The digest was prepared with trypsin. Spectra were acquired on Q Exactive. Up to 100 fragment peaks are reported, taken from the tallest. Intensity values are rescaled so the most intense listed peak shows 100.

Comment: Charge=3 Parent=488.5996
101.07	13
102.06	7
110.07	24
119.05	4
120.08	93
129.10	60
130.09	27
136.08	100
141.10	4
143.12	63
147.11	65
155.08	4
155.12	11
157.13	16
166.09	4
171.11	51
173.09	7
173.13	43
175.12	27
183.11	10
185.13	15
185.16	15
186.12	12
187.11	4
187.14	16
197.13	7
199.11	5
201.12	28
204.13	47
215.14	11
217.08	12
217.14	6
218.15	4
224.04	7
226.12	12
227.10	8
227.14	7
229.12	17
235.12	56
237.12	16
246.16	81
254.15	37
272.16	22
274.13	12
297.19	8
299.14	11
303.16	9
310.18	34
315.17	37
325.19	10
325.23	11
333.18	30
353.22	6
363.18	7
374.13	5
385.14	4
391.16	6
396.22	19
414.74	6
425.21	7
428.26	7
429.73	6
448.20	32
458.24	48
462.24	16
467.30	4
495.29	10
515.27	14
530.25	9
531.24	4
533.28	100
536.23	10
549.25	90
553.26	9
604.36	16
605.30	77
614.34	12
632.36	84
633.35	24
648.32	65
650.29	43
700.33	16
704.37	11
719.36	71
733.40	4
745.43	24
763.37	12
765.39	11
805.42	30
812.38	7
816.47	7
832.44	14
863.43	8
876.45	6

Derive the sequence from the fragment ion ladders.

The precursor ion at m/z 488.5996 carries charge 3+, so its neutral mass is 1462.777 Da.

y series | from C-terminus | start H2O + H+ (19.018):
y1 147.11: +128.09 = K
y2 204.13: +57.02 = G
y3 333.18: +129.05 = E
y4 448.20: +115.02 = D
y5 549.25: +101.05 = T
y6 648.32: +99.07 = V
y7 719.36: +71.04 = A
y8 832.44: +113.08 = L/I
What is left from the last y ion to MH+: 631.34 = residues not identified by this step

The b series goes from the N-terminus, and its starting value is a proton (1.007):
b2 235.12: +234.11 = a gap (could be A + Y, or F + S, or H + P, in either order)
b(n) 363.18: +128.06 = a gap (could be Q, or A + G, in either order)
b(n) 462.24: +99.06 = V
b(n) 533.28: +71.04 = A
b(n) 632.36: +99.08 = V
b(n) 745.43: +113.07 = L/I
b(n) 816.47: +71.04 = A

Reading, N- to C-terminus: {234.11}{128.06}VAVLAVTDEGK (unresolved stretches are given as masses). Mass does not tell L from I, so L stands for either.

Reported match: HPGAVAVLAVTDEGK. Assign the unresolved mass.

Gap 234.11 -> HP (234.112)
Gap 128.06 -> GA (128.059)
The whole peptide comes to 1462.778 Da, against 1462.777 measured.

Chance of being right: 99%
Fragment ions: 533.28 is b6, 549.25 is y5, 632.36 is b7, 719.36 is y7, 147.11 is y1, 648.32 is y6, 129.10 is y1-H2O, 235.12 is b2, 204.13 is y2, 315.17 is y3-H2O, 254.15 is internal AVT-H2O, 448.20 is y4, 333.18 is y3, 130.09 is y1-NH3, 745.43 is b8, 110.07 is imm(H), 272.16 is internal AVT, 396.22 is internal PGAVA, 604.36 is a7, 462.24 is b5, 832.44 is y8, 515.27 is b6-H2O, 226.12 is internal PGA, 274.13 is b3-H2O, 614.34 is b7-H2O, 186.12 is y2-H2O, 495.29 is internal PGAVAV, 325.19 is internal PGAV, 816.47 is b9, 102.06 is imm(E), 363.18 is b4, 187.11 is y2-NH3, 531.24 is y5-H2O